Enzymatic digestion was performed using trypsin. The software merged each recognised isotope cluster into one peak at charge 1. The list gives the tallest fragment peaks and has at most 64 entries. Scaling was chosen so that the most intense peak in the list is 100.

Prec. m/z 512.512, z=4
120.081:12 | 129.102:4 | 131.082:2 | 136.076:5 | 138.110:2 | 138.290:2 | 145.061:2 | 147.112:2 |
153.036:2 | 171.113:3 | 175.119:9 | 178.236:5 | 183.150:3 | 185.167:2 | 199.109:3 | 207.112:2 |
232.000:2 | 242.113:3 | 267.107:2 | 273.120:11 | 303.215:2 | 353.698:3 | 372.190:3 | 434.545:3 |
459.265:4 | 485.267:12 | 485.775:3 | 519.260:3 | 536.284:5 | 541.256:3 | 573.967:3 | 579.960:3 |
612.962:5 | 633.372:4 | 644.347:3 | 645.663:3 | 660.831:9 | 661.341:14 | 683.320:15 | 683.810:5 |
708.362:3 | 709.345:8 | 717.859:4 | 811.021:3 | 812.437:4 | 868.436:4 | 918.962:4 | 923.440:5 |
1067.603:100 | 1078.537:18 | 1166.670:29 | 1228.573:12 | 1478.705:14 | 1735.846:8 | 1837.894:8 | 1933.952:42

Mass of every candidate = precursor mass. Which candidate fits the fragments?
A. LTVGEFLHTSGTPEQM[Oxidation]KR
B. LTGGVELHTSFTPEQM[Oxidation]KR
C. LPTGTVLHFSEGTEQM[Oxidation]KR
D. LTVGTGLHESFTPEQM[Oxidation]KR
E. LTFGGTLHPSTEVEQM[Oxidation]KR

Option: C; peptide: LPTGTVLHFSEGTEQM[Oxidation]KR. Ion matches (b and y): 3 for A, 3 for B, 11 for C, 3 for D and 3 for E.

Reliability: almost certain, 99%
Fragment matches:
m/z 175.119: y1
m/z 303.215: y2
m/z 541.256: y9 2+
m/z 1228.573: y10
m/z 683.320: y11 2+
m/z 1478.705: y12
m/z 1735.846: y15
m/z 868.436: y15 2+
m/z 918.962: y16 2+
m/z 612.962: y16 3+
m/z 1933.952: y17
m/z 183.150: a2
m/z 120.081: imm F